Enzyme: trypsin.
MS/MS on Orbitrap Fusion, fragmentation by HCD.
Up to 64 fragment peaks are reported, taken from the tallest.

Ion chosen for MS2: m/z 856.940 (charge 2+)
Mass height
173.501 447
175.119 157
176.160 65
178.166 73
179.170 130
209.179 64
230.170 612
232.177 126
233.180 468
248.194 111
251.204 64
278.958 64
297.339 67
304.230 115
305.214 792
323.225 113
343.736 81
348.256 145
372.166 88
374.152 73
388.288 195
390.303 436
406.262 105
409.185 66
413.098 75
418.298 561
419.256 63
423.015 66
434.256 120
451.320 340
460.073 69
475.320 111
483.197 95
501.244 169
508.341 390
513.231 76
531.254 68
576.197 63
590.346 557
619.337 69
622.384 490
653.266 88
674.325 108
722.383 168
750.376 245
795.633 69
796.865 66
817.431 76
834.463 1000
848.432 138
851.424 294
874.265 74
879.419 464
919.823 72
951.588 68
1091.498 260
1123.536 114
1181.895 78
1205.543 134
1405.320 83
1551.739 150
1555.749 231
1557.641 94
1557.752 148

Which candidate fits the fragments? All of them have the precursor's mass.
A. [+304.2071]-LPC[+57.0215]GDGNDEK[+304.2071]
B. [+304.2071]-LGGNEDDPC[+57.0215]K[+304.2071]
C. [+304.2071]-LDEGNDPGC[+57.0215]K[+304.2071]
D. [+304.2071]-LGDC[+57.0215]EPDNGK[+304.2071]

(D)

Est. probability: 99%
Interpreted peaks:
mz,ion
834.463,y5
305.214,cleaved tag
418.298,b1
590.346,b3
622.384,y3
879.419,b5
390.303,a1
508.341,y2
451.320,y1
851.424,a5
1091.498,b7
750.376,b4
722.383,a4
848.432,prec-NH3(2+)
1205.543,b8
1123.536,y7
475.320,b2
817.431,y5-NH3